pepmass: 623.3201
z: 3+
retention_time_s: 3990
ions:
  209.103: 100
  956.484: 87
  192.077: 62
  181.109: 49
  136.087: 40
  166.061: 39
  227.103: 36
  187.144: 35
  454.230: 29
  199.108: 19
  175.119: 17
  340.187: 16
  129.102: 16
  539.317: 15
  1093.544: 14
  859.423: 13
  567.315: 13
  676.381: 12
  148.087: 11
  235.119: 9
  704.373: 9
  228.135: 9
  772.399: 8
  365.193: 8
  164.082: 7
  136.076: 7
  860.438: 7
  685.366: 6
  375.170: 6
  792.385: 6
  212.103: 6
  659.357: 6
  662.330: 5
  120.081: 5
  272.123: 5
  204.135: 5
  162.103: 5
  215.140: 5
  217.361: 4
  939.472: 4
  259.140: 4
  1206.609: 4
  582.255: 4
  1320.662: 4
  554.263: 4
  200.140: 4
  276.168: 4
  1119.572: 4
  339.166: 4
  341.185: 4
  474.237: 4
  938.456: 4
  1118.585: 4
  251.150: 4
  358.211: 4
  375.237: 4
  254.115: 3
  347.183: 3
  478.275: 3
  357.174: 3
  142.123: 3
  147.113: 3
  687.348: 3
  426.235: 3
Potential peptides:
* AHPEINLHPSSFYVTR, probability 99%
PTMs: none
Elemental formula: C85H126N24O24
Error: +0.4 ppm
Intensity explained: 61%
Cleavages seen: 11 of 15
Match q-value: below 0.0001
Protein's organism: Proteus mirabilis
Observed mass: 1866.938 Da
Order not fixed by the main ion series: A1-H2, P3-I5, F12-Y13
Interpreted peaks: b2 = 209.103, y8 = 956.484, a2 = 181.109, internal-PE = 227.103, internal-PEIN = 454.230, internal-PE-CO = 199.108, y1 = 175.119, internal-PEI = 340.187, y9 = 1093.544, y7 = 859.423, internal-PEINL = 567.315, internal-HP = 235.119, internal-PEINLH = 704.373, internal-IN = 228.135, y6 = 772.399, internal-NLH = 365.193, imm Y = 136.076, y5 = 685.366, b6 = 662.330, imm F = 120.081, internal-PSS = 272.123, y8-NH3 = 939.472, y2-NH3 = 259.140, y10 = 1206.609, internal-PSSFY = 582.255, y11 = 1320.662, internal-IN-CO = 200.140, y2 = 276.168, y8-H2O = 938.456, internal-LH = 251.150, y3-NH3 = 358.211, y3 = 375.237, internal-PSS-H2O = 254.115, internal-INLH = 478.275

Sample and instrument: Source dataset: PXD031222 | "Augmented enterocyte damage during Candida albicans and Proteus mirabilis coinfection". Species listed for the study: Candida albicans and Proteus mirabilis HI4320. Recorded for this sample: strain: HI4320; medium: KBM cell culture medium; treatment: none (unconditioned medium); time: 5 h. The peptides come from proteins digested with trypsin. The experiment used Q Exactive HF as its mass spectrometer.